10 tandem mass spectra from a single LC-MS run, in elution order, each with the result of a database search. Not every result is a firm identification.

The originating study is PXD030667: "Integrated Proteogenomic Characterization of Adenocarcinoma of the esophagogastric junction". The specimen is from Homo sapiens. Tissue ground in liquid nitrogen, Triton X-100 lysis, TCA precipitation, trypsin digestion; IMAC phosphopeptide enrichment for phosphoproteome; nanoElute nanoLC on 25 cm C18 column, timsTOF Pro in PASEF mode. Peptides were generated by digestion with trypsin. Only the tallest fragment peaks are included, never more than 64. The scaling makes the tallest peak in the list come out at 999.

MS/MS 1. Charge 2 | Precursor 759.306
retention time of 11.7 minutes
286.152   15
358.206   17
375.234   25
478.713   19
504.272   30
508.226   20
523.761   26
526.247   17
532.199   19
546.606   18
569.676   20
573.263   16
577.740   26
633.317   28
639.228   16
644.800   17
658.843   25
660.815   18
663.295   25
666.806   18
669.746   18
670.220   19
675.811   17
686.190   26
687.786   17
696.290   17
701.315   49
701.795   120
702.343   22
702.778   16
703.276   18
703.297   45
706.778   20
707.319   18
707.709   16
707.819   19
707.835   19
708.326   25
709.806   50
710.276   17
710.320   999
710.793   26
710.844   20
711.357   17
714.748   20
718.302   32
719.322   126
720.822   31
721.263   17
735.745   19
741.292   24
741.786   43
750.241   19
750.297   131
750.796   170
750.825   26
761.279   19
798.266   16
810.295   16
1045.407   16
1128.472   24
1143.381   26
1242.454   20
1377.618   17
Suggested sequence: DEESTRS[Phospho]EEVTR (90%); or DEES[Phospho]TRSEEVTR (5%)
Localization is not certain.
PTMs: phosphorylation on S7; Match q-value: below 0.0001
Peak assignments under the best match:
375.234 y_3
504.272 y_4
633.317 y_5
478.713 y_7^2+
701.795 y_11^2+
718.302 b_6
1143.381 b_9
1242.454 b_10
358.206 y_3-17
702.343 y_6-98
523.761 y_9-98^2+
1045.407 b_9-98
710.320 precursor-98^2+
750.297 precursor-18^2+
750.796 precursor-17^2+

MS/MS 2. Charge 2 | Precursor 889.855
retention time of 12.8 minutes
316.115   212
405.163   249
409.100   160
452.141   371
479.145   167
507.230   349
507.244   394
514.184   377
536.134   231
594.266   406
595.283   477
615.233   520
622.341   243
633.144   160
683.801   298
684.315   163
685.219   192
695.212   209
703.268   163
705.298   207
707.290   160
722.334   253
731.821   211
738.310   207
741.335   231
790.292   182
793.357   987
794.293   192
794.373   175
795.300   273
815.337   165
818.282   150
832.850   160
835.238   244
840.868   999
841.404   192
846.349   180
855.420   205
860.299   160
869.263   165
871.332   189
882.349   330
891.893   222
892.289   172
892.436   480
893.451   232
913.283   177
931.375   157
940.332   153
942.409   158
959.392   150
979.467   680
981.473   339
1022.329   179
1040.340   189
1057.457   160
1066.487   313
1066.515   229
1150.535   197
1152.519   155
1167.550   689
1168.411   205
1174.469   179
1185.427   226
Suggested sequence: S[Phospho]NNSETSSVAQSGSESK (55%); or SNNS[Phospho]ETSSVAQSGSESK (45%)
Localization is not certain.
Peak assignments under the best match:
507.244 y_5
594.266 y_6
722.334 y_7
793.357 y_8
892.436 y_9
979.467 y_10
1066.515 y_11
1167.550 y_12
1185.427 b_11
705.298 y_7-17
1150.535 y_12-17
683.801 y_14-17^2+
514.184 b_5-98
615.233 b_6-98
695.212 b_6-18
869.263 b_8-18
959.392 b_10-98
1040.340 b_10-17
1168.411 b_11-17
840.868 precursor-98^2+
405.163 int. SETS

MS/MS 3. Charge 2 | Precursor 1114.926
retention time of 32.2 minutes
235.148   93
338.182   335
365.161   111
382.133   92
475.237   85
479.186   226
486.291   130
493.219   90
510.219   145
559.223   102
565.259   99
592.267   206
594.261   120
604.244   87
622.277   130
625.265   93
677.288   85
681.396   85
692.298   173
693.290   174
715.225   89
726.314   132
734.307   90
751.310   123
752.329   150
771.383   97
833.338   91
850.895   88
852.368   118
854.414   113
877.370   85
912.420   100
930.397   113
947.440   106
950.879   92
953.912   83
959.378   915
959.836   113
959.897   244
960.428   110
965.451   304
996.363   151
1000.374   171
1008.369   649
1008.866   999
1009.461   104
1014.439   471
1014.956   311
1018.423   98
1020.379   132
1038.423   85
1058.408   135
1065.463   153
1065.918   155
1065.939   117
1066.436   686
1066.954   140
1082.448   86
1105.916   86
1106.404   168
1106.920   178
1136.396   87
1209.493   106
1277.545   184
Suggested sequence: NVPHEDIC[Carbamidomethyl]EDS[Phospho]DIDGDYR (90%)
PTMs: carbamidomethylation on C8 and phosphorylation on S11; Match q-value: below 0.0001
Peak assignments:
338.182 y_2
625.265 y_5
1020.379 y_8
959.836 y_15^2+
1008.369 y_16^2+
692.298 b_6
1209.493 b_10
959.378 y_16-98^2+
1065.939 precursor-98^2+
1105.916 precursor-18^2+
1106.404 precursor-17^2+
382.133 int. HED
479.186 int. PHED
1008.866 y_16^2+ 13C

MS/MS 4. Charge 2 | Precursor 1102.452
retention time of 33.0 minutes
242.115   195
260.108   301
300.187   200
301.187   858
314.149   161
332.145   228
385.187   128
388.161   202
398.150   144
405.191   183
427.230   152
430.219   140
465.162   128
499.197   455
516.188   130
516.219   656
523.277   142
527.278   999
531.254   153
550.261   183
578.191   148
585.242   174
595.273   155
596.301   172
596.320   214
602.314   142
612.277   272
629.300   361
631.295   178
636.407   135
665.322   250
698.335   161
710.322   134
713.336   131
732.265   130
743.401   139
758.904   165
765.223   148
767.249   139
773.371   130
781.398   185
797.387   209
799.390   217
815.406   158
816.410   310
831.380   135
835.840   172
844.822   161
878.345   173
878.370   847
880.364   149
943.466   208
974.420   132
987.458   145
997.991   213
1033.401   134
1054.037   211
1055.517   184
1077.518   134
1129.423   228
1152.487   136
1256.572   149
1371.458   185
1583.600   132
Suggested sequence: MQAGQISVQS[Phospho]SEPSS[Phospho]PEPGK (50%); or MQAGQISVQSS[Phospho]EPSS[Phospho]PEPGK (45%)
Localization is not certain.
Peak assignments under the best match:
301.187 y_3
527.278 y_5
878.370 y_8
260.108 b_2
388.161 b_4
516.219 b_5
629.300 b_6
815.406 b_8
943.466 b_9
596.301 y_6-98
835.840 y_15-18^2+
499.197 b_5-17
612.277 b_6-17
698.335 b_7-18
797.387 b_8-18

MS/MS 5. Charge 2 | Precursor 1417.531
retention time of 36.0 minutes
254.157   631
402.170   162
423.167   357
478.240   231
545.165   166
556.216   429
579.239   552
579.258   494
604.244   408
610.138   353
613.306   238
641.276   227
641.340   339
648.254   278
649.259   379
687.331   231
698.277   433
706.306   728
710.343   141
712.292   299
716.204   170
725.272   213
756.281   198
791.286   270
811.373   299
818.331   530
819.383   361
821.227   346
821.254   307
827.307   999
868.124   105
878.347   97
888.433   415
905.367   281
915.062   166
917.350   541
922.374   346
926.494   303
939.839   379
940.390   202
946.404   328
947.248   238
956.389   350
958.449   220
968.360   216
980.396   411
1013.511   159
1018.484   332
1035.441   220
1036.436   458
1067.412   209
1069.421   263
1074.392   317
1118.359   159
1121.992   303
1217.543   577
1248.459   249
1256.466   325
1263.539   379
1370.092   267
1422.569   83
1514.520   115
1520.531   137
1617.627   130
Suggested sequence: ESTGSYSDLYPDSDDS[Phospho]SEDQVENSK (30%); or ESTGSYSDLYPDSDDSS[Phospho]EDQVENSK (20%); or ESTGSYSDLYPDS[Phospho]DDSSEDQVENSK (5%)
Localization is not certain.
Peak assignments under the best match:
819.383 y_7
827.307 b_8
940.390 b_9
687.331 y_6-17
922.374 b_9-18

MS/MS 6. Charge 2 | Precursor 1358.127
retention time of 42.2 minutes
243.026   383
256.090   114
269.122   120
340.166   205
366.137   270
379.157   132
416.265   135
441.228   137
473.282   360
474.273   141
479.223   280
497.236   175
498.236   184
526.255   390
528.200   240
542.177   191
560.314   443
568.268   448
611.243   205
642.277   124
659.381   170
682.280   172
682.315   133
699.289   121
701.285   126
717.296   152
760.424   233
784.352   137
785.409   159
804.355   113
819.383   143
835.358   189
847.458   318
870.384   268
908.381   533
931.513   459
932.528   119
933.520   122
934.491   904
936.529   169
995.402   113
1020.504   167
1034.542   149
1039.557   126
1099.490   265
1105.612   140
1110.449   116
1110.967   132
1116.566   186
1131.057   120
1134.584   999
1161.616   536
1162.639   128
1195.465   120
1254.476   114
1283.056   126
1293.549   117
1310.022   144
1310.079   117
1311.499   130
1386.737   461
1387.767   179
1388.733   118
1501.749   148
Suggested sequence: S[Phospho]SSLSAANTSQTNPQGAVSSTVSGLQR (40%); or SSSLSAANTS[Phospho]QTNPQGAVSSTVSGLQR (10%); or SSS[Phospho]LSAANTSQTNPQGAVSSTVSGLQR (10%); or SSSLSAANTSQT[Phospho]NPQGAVSSTVSGLQR (10%)
Localization is not certain.
Peak assignments under the best match:
416.265 y_3
473.282 y_4
560.314 y_5
659.381 y_6
760.424 y_7
847.458 y_8
934.491 y_9
1161.616 y_12
1386.737 y_14
1131.057 y_23^2+
542.177 b_5
1311.499 b_13-18

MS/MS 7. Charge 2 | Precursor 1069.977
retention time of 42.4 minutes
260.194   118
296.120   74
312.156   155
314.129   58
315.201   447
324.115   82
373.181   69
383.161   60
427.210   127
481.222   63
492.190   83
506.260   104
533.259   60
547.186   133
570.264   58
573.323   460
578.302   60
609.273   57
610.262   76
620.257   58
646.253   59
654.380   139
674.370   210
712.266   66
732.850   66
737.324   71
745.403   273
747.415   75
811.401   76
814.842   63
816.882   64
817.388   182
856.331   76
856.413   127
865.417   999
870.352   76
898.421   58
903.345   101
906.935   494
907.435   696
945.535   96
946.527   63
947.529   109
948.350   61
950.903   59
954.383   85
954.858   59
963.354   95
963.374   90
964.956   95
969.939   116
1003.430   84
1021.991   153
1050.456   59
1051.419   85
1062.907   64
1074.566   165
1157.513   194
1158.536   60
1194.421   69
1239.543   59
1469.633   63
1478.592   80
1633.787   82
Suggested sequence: IDT[Phospho]PPAC[Carbamidomethyl]TEESIATPSEIK (95%)
PTMs: phosphorylation on T3 and carbamidomethylation on C7
Peak assignments:
260.194 y_2
573.323 y_5
674.370 y_6
745.403 y_7
945.535 y_9
1074.566 y_10
732.850 y_13^2+
816.882 y_15^2+
865.417 y_16^2+
1194.421 b_10
856.413 y_16-18^2+
906.935 y_17-98^2+
312.156 b_3-98
506.260 b_5-98
737.324 b_7-98
907.435 y_17-98^2+ 13C

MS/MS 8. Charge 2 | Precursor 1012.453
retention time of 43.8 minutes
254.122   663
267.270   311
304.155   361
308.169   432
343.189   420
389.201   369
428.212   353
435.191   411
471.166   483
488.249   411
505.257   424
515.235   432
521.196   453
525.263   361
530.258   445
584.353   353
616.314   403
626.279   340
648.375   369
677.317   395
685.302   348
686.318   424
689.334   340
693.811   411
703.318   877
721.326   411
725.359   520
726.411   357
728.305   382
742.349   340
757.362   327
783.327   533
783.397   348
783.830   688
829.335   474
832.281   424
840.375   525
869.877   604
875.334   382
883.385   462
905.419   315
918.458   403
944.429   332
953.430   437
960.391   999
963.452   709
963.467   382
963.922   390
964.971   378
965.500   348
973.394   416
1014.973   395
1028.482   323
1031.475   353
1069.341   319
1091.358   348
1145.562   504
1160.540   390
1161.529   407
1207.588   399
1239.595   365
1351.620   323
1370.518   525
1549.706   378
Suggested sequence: STSLGSSTPVFSM[Oxidation]SS[Phospho]PISR (30%); or STSLGSSTPVFSM[Oxidation]SSPIS[Phospho]R (15%); or STSLGSSTPVFSM[Oxidation]S[Phospho]SPISR (10%)
Localization is not certain.
Peak assignments under the best match:
960.391 y_8
389.201 b_4
721.326 b_8
693.811 y_12-18^2+
428.212 b_5-18
703.318 b_8-18
963.467 precursor-98^2+

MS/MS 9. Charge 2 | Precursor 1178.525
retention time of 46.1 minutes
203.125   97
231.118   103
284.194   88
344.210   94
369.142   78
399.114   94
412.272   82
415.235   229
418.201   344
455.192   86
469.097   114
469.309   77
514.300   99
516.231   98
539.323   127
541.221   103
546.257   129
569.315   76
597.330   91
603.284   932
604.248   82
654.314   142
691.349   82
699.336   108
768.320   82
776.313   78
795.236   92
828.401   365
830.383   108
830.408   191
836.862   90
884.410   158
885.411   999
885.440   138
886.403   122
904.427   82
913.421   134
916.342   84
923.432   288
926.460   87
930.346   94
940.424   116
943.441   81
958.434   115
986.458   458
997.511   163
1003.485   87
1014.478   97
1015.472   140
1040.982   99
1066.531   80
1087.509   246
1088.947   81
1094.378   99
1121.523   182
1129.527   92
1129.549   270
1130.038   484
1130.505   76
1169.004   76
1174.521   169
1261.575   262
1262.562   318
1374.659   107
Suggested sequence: MVLAVS[Phospho]DGELSSTTGPQGQGEGR (99%)
PTMs: phosphorylation on S6; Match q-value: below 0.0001
Peak assignments:
418.201 y_4
546.257 y_5
603.284 y_6
828.401 y_8
885.411 y_9
986.458 y_10
1087.509 y_11
1261.575 y_13
1374.659 y_14
231.118 b_2
415.235 b_4
514.300 b_5
1014.478 y_21-98^2+
884.410 b_9-98
997.511 b_10-98
203.125 a_2
1129.549 precursor-98^2+
284.194 int. VLA
469.097 int. S[Phospho]DGE

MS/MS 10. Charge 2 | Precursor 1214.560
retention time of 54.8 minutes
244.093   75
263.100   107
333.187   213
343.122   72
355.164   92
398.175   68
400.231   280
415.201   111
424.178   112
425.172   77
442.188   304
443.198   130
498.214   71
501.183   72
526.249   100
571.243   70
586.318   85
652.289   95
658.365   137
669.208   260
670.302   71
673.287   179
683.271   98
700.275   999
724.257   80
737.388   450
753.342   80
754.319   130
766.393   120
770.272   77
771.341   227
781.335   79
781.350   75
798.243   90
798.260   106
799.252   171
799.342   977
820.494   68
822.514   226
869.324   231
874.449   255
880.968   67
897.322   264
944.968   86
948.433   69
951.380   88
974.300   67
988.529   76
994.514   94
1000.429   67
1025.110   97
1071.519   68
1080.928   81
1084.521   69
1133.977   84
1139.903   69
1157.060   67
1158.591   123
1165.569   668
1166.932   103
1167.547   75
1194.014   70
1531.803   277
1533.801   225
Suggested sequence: S[Phospho]GESVEEVPLYGNLHYLQTGR (60%); or SGES[Phospho]VEEVPLYGNLHYLQTGR (30%)
Localization is not certain.
Peak assignments under the best match:
333.187 y_3
737.388 y_6
874.449 y_7
1158.591 y_10
1531.803 y_13
766.393 y_13^2+
944.968 y_16^2+
994.514 y_17^2+
669.208 b_6
798.260 b_7
897.322 b_8
343.122 b_4-98
442.188 b_5-98
571.243 b_6-98
700.275 b_7-98
799.342 b_8-98
869.324 a_8
1165.569 precursor-98^2+